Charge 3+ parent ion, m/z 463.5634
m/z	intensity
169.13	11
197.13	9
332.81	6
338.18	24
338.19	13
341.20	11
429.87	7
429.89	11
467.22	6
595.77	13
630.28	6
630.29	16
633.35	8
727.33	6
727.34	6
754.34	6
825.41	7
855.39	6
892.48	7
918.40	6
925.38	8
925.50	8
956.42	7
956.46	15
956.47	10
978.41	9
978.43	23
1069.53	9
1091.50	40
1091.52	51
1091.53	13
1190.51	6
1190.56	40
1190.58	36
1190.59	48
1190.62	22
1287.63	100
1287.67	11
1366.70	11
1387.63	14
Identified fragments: 1287.63 is y12, 1190.58 is y11, 630.29 is b6, 727.34 is b7
Candidates:
  TPSWASPTTTPSR (moderate)
Neutral mass: 1387.668 Da

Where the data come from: The biological material was derived from Homo sapiens. Recorded for this sample: run type: fraction series; strain: IHW09013; material: HLA-homozygous B lymphoblastoid cells; medium: RPMI with 15% fetal bovine serum and sodium pyruvate; extract: HLA-DQ-bound peptides (SPVL3 antibody affinity eluate); fraction: RP-HPLC fraction 27. The peptides under study were measured in the absence of a protease digestion step. Instrument for these spectra: TripleTOF 5600.